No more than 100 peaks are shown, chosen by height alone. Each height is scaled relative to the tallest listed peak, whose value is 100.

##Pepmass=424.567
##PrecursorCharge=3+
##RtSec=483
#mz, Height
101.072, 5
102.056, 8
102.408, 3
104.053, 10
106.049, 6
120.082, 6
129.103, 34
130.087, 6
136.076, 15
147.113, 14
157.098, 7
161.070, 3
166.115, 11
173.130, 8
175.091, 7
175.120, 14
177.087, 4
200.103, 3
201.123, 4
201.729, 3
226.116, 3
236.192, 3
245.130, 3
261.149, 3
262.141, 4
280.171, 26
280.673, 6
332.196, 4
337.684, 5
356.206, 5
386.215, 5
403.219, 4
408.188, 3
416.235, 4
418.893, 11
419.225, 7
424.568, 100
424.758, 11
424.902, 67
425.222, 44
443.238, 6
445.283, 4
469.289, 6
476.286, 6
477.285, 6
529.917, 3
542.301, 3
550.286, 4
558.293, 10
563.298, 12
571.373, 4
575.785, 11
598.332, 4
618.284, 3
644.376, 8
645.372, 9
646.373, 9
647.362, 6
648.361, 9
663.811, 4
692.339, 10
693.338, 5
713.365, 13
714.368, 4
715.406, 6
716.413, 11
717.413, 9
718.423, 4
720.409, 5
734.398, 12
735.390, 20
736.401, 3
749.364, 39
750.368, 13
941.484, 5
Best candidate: RQALEDVERR
Assignment confidence: high, 99%
Formula: C51H90N20O18
Share of listed intensity explained: 41%
Bonds covered: 7 of 9
Measured neutral mass: 1270.679 Da
Order not shown by the fragments: Q2-A3, V7-E8
Annotation: y1 (175.120), y2^2 (166.115), y4^2 (280.171), y5^2 (337.684), y9^2 (558.293), b3 (356.206), b4 (469.289), b5 (598.332), b6 (713.365), b8 (941.484), y3-NH3 (443.238), y4-NH3 (542.301), p-NH3^3 (418.893), p^3 (424.568), immonium Q (101.072), immonium E (102.056), y4^2 M+1 (280.673), p-NH3^3 M+1 (419.225), p^3 M+1 (424.902), b6 M+1 (714.368)

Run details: Recorded for this sample: material: cells; genotype: wild type; treatment: electron donor: ethanol; dose: 20 mM; medium: sulfate basal medium with cobalt and vitamin B12; time: mid-exponential phase. Proteins were proteolysed with trypsin. Acquired on Orbitrap Exploris 480 with HCD.